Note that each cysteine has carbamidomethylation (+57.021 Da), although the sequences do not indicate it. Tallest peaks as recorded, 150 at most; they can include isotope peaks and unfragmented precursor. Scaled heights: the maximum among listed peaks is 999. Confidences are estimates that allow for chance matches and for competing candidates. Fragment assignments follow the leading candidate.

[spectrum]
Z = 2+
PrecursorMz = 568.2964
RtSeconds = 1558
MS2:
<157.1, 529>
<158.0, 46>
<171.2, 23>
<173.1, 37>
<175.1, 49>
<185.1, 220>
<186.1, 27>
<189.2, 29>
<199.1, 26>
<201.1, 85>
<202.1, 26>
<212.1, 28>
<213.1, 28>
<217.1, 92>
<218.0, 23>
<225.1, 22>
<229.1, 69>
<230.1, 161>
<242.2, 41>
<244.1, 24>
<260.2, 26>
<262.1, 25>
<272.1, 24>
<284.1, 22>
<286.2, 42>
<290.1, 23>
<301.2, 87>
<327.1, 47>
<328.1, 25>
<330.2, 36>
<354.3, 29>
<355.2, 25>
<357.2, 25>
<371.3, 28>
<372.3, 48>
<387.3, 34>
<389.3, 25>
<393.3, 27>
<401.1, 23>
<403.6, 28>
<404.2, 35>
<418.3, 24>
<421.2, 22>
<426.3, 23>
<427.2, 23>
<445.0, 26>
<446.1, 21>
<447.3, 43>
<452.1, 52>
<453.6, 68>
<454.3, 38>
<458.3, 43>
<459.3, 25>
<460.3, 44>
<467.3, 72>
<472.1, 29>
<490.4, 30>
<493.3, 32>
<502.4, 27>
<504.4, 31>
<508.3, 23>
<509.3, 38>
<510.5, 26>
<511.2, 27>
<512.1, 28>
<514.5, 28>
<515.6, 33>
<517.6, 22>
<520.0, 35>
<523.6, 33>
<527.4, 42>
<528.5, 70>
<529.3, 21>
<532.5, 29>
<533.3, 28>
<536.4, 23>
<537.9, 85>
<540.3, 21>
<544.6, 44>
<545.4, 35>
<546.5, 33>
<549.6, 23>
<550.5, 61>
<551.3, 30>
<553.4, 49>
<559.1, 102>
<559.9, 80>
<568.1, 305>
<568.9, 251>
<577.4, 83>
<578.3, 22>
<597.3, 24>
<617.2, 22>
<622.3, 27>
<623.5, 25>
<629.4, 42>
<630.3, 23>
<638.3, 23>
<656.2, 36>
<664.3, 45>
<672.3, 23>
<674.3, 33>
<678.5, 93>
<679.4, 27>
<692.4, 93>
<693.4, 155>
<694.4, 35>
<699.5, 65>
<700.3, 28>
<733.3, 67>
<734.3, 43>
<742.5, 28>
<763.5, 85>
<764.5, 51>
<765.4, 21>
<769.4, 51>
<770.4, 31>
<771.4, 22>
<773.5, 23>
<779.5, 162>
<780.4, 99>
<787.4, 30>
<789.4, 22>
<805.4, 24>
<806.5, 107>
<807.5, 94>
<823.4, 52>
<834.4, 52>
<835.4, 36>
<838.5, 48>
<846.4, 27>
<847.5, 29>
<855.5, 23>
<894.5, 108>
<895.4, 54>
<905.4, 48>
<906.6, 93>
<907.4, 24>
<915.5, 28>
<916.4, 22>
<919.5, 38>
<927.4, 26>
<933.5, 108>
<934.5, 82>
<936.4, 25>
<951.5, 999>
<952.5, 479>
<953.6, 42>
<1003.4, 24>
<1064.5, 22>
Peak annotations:
- 260.2: y2 +IK
- 389.3: y3 +E
- 490.4: y4 +T
- 577.4: y5 +S
- 678.5: y6 +T
- 779.5: y7 +T
- 894.5: y8 +D
- 951.5: y9 +G
- 185.1: b2 +AL
- 357.2: b4 +GD
- 458.3: b5 +T
- 371.3: y3-18
- 933.5: y9-18
- 157.1: a2
- 578.3: y5 isotope
- 679.4: y6 isotope
- 780.4: y7 isotope
- 895.4: y8 isotope
- 952.5: y9 isotope
Candidate sequences: {"ALGDTTSTEIK": 0.99}
Modified residues: none
Chemical formula: C47H82N12O20
Theoretical neutral mass: 1134.5768 Da
Error: +1.2 ppm
Share of listed intensity explained: 35%
Bonds covered: 8 of 10
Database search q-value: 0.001
Observed mass: 1134.578 Da
Residues whose order the peaks leave open: A1-L2, I10-K11

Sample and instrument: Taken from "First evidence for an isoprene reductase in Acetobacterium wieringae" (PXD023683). Proteolytic enzyme: trypsin. Which instrument and fragmentation? Orbitrap Fusion Lumos and HCD. The fragment scans are low resolution (about ±0.5 m/z).